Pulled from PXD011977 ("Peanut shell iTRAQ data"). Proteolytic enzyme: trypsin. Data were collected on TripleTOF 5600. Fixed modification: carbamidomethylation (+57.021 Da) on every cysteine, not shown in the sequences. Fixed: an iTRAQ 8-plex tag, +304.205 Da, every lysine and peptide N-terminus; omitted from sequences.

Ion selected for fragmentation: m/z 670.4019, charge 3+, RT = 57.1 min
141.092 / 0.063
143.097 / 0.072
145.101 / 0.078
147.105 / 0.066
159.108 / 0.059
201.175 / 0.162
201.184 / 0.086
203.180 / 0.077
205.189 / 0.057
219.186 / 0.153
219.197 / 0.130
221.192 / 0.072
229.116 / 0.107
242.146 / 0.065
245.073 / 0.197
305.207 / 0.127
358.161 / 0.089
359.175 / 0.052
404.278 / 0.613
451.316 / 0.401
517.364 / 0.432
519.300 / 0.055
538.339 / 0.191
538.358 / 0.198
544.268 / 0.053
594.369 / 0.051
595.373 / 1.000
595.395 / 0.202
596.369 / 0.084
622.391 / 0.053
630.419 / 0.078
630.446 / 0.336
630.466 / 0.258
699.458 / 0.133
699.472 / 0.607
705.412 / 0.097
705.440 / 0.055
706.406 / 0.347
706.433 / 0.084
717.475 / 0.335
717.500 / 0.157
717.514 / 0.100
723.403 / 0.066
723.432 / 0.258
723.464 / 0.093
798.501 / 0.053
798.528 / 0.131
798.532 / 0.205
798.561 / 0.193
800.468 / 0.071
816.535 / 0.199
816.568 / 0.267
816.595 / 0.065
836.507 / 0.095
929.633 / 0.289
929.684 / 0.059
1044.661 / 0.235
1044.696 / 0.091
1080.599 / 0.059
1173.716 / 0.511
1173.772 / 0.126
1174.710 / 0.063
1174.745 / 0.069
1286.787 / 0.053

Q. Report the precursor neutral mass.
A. Subtract 1.00728 from the m/z and multiply the result by 3: 2008.184 Da.

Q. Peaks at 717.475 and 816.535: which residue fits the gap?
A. Observed 99.060, residue mass 99.068, matched to valine (V).

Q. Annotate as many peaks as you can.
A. 451.316 y1, 538.358 y2, 595.373 y3, 723.432 y4, 836.507 y5, 1080.599 y7, 404.278 b1, 517.364 b2, 630.446 b3, 717.475 b4, 816.535 b5, 929.633 b6, 1044.661 b7, 1173.716 b8, 1286.787 b9, 705.412 y4-H2O, 706.406 y4-NH3, 699.472 b4-H2O, 798.532 b5-H2O, 358.161 internal LDE, 1174.710 b8 isotope

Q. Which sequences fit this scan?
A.
- VLLSVLDELQGSK [99%]

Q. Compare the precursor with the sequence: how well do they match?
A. Theory gives m/z 670.4083; the error is then -9.5 ppm.

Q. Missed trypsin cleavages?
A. None were missed.

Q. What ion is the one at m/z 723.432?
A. m/z 723.432 is labelled y4, which refers to the last 4 residues (QGSK), charge 1+.

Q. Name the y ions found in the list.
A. y1, y2, y3, y4, y5 and y7.